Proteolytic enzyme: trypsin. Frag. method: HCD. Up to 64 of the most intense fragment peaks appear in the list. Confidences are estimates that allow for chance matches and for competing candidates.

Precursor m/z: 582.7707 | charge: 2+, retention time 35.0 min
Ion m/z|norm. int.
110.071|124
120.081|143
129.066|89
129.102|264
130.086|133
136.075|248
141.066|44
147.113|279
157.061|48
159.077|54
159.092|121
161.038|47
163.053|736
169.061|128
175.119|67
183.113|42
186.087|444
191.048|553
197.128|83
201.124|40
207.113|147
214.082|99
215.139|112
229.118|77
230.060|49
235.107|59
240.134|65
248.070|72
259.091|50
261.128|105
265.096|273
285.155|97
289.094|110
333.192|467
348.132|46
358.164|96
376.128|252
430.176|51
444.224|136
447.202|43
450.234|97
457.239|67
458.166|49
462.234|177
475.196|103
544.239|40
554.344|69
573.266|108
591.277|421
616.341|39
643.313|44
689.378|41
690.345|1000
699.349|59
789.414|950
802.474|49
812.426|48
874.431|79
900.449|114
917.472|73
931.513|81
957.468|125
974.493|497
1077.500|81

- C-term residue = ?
  Residue: lysine (K).

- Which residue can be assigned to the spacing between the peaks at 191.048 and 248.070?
  Delta = 57.022; match: glycine (G) (residue mass 57.021).

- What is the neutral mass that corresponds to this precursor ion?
  Computed: 1163.527 Da. Method: (m/z − 1.00728) × 2.

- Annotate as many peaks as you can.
  * 129.102 = y1-H2O+
* 130.086 = y1-NH3+
* 147.113 = y1+
* 159.092 = imm W
* 161.038 = internal CG
* 163.053 = a2+
* 186.087 = internal GQ
* 191.048 = b2+
* 201.124 = internal VE-CO
* 229.118 = internal VE
* 230.060 = b3-H2O+
* 248.070 = b3+
* 259.091 = internal EE
* 285.155 = internal GQV
* 289.094 = internal CGQ
* 333.192 = y2+
* 348.132 = a4+
* 376.128 = b4+
* 444.224 = y3-H2O+
* 447.202 = a5+
* 450.234 = y7-H2O++
* 458.166 = b5-NH3+
* 462.234 = y3+
* 475.196 = b5+
* 544.239 = internal VEEW
* 573.266 = y4-H2O+
* 591.277 = y4+
* 690.345 = y5+
* 789.414 = y6+
* 900.449 = y7-NH3+
* 917.472 = y7+
* 957.468 = y8-NH3+
* 974.493 = y8+
* 1077.500 = y9+

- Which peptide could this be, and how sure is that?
  SCGQVVEEWK (0.99)

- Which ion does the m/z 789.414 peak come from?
  The peak at m/z 789.414 comes from y6+, that is, the last 6 residues (VVEEWK), charge 1+.